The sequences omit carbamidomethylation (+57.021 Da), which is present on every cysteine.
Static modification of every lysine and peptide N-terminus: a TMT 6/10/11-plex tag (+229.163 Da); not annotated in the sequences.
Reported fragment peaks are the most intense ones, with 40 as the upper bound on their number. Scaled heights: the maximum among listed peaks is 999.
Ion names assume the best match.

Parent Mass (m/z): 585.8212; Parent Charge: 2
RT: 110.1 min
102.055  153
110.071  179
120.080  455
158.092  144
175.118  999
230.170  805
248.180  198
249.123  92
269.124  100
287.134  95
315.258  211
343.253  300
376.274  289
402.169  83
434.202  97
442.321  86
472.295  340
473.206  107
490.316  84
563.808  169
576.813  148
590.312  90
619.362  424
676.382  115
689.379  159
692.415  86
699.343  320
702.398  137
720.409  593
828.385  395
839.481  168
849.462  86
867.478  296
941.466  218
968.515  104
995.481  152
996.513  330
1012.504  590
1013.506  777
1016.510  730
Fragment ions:
175.118  y1
230.170  intact tag
720.409  b4
120.080  Imm-F
619.362  b3
828.385  y6
472.295  b2
996.513  b6
699.343  y5
343.253  b1
867.478  b5
315.258  a1
839.481  a5
102.055  Imm-E
576.813  precursor-H2O++
158.092  y1-NH3
702.398  b4-H2O
434.202  y3-NH3
287.134  y2-NH3
249.123  internal FT
692.415  a4
849.462  b5-H2O
Best match: IEFTFER, 99%
Modified residues: only the fixed ones; Chemical formula: C52[13C]4H84N11[15N]O15; Error: -0.4 ppm; Matched intensity: 61%; Bond coverage: 6 of 6; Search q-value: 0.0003; Source protein: AP-1 complex subunit gamma (AP1G1, A0ABI7WC05); Location: 720-726; Order not shown by the fragments: none

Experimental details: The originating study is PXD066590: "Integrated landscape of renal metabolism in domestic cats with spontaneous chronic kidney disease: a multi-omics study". The sample derives from Felis catus. Sample conditions: material: kidney cortex. Protease for the digest: trypsin. Run on Orbitrap Fusion Lumos.